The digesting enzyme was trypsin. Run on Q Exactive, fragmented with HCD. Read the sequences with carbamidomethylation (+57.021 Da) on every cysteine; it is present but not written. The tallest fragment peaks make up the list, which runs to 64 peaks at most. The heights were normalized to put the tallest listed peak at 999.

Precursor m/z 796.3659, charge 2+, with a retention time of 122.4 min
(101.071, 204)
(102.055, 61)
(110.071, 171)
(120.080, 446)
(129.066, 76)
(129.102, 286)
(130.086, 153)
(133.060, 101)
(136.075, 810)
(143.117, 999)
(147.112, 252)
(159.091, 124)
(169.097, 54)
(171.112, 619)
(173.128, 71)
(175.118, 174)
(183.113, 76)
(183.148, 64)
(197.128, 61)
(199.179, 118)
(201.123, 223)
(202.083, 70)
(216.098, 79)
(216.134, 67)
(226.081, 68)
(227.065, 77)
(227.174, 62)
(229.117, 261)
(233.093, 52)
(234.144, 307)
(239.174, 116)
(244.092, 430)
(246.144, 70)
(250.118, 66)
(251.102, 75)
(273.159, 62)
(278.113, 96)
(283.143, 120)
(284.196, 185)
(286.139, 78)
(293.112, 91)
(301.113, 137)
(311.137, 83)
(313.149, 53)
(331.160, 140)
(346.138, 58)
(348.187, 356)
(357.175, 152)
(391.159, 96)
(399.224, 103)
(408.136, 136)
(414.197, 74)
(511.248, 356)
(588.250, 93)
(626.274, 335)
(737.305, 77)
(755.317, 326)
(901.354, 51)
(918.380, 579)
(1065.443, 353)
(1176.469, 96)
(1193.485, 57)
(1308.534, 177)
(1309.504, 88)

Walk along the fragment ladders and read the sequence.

The precursor sits at m/z 796.3659 with charge 2+, so the neutral mass is 1590.717 Da.

Stepping through the y ions from the C-terminus, beginning from water plus a proton (19.018):
y1 147.112: +128.094 = K
y2 234.144: +87.032 = S
y3 348.187: +114.043 = N
y4 511.248: +163.061 = Y
y5 626.274: +115.026 = D
y6 755.317: +129.043 = E
y7 918.380: +163.063 = Y
y8 1065.443: +147.063 = F
y10 1308.534: +243.091 = a mass that would fit D + Q, or E + N, or G + W
The last y ion falls 283.19 short of MH+, which corresponds to residues left unassigned

Start at 1.007 (a proton) and follow the b series from the N-terminus:
b2 171.112: +170.105 = a mass that would fit A + V, or G + L/I
b3 284.196: +113.084 = L/I
b4 399.224: +115.028 = D

The complement of y 1065.443 lies 128.06 from b 399.224: Q

Together the steps give <gap 170.105>LDQFYEDYNSK, with each open stretch written as its mass. I and L are not distinguished.

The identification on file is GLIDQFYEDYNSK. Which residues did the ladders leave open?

The gap of 170.105 is GL, calculated 170.106.
Calculated mass 1590.720 Da; observed 1590.717 Da.

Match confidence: firm
Ion assignments: Imm-Q (101.071), Imm-E (102.055), Imm-F (120.080), y1-H2O (129.102), y1-NH3 (130.086), Imm-Y (136.075), a2 (143.117), y1 (147.112), b2 (171.112), int(LI-CO) (199.179), int(ID-CO) (201.123), int(NS) (202.083), int(DQ-CO) (216.098), y2-H2O (216.134), int(LI) (227.174), int(ID) (229.117), y2 (234.144), int(DQ) (244.092), int(YN-CO) (250.118), int(YN) (278.113), int(FY-CO) (283.143), b3 (284.196), int(YE) (293.112), int(FY) (311.137), y3-NH3 (331.160), y3 (348.187), int(IDQ) (357.175), int(DQF) (391.159), b4 (399.224), int(YED) (408.136), y4 (511.248), y9-H2O²⁺ (588.250), y5 (626.274), y6-H2O (737.305), y6 (755.317), y7-NH3 (901.354), y7 (918.380), y8 (1065.443), y9-NH3 (1176.469), y10 (1308.534)